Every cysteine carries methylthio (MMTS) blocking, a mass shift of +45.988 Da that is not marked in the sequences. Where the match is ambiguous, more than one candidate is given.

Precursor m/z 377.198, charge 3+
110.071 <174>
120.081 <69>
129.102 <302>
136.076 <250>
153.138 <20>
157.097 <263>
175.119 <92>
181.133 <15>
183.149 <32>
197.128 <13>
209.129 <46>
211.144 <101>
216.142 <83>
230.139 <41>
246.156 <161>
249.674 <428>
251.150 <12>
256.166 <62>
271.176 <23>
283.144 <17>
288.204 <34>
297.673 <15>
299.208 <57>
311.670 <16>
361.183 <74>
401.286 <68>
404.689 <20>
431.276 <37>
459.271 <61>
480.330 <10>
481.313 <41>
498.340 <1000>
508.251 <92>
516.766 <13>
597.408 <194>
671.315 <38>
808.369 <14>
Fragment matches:
- y1-H2O, 129.102
- imm. Y, 136.076
- y4, 508.251
- b4, 459.271
- b4^2, 230.139
- y5, 671.315
- a4, 431.276
- b5^2, 311.670
First choice: MKKAYMETK
How sure: doubtful, 35%
Alternative assignments: none
Observed mass: 1128.572 Da

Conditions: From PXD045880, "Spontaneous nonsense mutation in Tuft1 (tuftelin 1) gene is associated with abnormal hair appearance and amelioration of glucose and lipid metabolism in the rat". The sample is from Rattus norvegicus. The sample: strain: BXH6 recombinant inbred; material: liver; genotype: wild type. Proteins were subjected to digestion with trypsin. Instrument: Orbitrap Exploris 480 (fragmentation by HCD).